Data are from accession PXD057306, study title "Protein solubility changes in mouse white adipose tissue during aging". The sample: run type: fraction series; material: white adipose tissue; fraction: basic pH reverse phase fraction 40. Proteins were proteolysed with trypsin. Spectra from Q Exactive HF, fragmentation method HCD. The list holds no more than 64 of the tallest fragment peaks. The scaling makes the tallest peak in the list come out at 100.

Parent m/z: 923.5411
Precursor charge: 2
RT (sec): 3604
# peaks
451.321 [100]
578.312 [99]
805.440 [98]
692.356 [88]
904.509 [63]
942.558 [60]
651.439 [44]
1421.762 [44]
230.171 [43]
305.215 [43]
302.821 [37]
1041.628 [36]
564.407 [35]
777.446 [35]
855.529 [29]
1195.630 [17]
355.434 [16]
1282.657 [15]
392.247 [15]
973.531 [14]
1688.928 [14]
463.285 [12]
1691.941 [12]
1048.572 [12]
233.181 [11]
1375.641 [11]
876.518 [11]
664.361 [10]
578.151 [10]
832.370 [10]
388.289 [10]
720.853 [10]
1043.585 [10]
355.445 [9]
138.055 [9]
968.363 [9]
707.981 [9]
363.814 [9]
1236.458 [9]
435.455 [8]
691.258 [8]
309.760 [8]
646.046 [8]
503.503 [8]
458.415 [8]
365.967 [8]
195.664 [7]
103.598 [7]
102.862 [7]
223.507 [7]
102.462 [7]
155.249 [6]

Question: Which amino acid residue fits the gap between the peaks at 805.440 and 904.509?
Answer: A residue mass of 99.068, that of valine (V), matches the observed gap of 99.069.

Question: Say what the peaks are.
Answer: [(305.215, "whole tag"), (392.247, "b1"), (451.321, "y1"), (463.285, "b2"), (564.407, "y2"), (578.312, "b3"), (651.439, "y3"), (664.361, "a4"), (692.356, "b4"), (777.446, "a5"), (805.440, "b5"), (855.529, "y5"), (876.518, "a6"), (904.509, "b6"), (942.558, "y6"), (973.531, "b7-H2O"), (1041.628, "y7"), (1048.572, "b8"), (1195.630, "b9"), (1282.657, "b10")]

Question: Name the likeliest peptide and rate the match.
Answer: (tmtpro)-SADNLVSGFSLK(tmtpro) - 90%

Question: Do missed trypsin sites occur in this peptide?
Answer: No missed sites.